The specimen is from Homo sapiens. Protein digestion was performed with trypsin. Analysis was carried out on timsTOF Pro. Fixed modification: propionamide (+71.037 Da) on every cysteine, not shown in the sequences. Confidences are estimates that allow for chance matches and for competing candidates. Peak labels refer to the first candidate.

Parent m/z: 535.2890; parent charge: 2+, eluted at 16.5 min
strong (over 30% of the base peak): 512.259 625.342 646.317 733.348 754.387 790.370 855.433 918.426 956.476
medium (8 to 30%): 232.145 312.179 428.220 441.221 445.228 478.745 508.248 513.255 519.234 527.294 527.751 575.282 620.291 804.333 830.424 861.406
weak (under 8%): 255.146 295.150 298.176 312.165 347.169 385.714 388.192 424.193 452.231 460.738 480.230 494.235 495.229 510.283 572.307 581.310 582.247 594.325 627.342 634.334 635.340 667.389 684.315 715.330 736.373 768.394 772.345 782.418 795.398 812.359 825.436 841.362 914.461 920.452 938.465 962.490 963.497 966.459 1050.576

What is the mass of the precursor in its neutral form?
Neutral mass = 2 × (m/z − 1.00728) = 1068.563 Da.

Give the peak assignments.
y2 +HR 312.179, y3 +E 441.221, y4 +A 512.259, y5 +L 625.342, y6 +E 754.387, y7 +T 855.433, y7²⁺ 428.220, y8 +T 956.476, y8²⁺ 478.745, b4 445.228, y2-NH3 295.150, y3-NH3 424.193, y4-NH3 495.229, y6-H2O 736.373, y8-H2O 938.465, b3-H2O 298.176

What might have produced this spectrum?
1. ITTELAEHR 99%

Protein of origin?
PH and SEC7 domain-containing protein 3 (PSD3, Q9NYI0), residues 943 to 951.